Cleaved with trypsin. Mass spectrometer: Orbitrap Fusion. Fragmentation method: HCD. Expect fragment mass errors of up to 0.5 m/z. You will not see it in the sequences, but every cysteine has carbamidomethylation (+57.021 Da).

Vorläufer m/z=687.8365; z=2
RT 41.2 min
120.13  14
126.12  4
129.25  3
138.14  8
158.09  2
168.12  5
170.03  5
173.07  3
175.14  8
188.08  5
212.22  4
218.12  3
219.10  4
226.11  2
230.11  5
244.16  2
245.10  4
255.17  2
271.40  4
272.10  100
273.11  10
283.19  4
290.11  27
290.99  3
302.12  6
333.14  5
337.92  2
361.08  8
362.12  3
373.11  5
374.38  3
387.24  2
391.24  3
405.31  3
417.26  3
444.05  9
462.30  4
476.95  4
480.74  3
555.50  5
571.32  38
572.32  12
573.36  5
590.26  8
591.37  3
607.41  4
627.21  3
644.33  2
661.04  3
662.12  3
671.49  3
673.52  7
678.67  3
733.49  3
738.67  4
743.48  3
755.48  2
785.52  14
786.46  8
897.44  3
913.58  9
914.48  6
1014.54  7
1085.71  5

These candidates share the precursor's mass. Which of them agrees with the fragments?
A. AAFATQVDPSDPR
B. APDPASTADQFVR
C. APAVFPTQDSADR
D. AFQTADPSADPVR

Which one? A, AAFATQVDPSDPR. Ion matches (b and y): 12 for A, 2 for B, 5 for C and 3 for D.

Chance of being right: 0.99
Fragment matches: y2 272.10, y5 571.32, b3 290.11, imm F 120.13, y7 785.52, y8 913.58, b5-H2O 444.05, b4 361.08, y1 175.14, b6 590.26, y9 1014.54, y8 13C 914.48, a4 333.14, b5 462.30, b7-H2O 671.49, b6 13C 591.37, b4 13C 362.12, y2-NH3 255.17, y1-NH3 158.09, y3 387.24